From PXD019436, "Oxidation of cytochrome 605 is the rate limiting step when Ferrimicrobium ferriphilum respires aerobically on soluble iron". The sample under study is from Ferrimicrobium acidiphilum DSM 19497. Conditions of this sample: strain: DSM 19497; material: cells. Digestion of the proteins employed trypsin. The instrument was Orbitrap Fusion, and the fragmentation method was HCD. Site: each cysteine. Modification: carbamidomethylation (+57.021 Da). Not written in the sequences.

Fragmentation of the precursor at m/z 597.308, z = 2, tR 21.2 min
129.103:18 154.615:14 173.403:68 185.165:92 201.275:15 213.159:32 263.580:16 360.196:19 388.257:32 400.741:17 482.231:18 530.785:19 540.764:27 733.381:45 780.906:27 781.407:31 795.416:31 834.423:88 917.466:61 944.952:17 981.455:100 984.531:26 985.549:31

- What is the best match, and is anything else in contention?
  IVM(ox)TTEDGIAK
Confidence in the match: 99%

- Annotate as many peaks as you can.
  129.103 = y1-H2O; 185.165 = a2; 213.159 = b2; 360.196 = b3; 388.257 = y4; 482.231 = y9-H2O++; 540.764 = y10++; 733.381 = y7; 834.423 = y8; 981.455 = y9

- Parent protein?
  Protein translocase subunit SecA (secA, A0A0D8FVV7), residues 259 to 269.

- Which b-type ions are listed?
  b2 and b3.